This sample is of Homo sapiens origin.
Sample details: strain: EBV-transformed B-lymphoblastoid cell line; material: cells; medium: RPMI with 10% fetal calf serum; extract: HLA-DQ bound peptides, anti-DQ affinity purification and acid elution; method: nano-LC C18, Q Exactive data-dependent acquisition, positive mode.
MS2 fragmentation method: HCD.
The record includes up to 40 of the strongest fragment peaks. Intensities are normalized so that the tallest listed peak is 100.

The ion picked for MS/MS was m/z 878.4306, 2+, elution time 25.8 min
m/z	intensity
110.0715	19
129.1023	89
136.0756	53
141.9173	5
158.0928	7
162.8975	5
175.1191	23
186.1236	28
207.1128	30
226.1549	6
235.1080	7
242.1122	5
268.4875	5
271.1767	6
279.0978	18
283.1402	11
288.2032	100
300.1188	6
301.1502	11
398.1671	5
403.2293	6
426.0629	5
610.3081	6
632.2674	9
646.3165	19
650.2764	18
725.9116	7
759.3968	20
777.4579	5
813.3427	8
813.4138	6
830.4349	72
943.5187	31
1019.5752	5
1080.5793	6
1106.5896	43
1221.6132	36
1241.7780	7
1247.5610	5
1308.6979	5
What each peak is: 288.2032: y2 | 830.4349: y7 | 136.0756: immonium Y | 1106.5896: y9 | 1221.6132: y10 | 943.5187: y8 | 207.1128: a2 | 186.1236: int. GK | 175.1191: y1 | 759.3968: y6 | 646.3165: y5 | 650.2764: b6 | 279.0978: int. YD | 301.1502: int. DGK | 632.2674: b6-H2O | 813.3427: b7 | 235.1080: b2 | 158.0928: y1-NH3 | 403.2293: y3 | 271.1767: y2-NH3 | 813.4138: y7-NH3 | 398.1671: b7-H2O++
Sequence: AYDGKDYIALNEDLR
Certainty: more likely than not, 70%
Alternative assignments: AYDGKDYLALNEDLR - less likely, 30%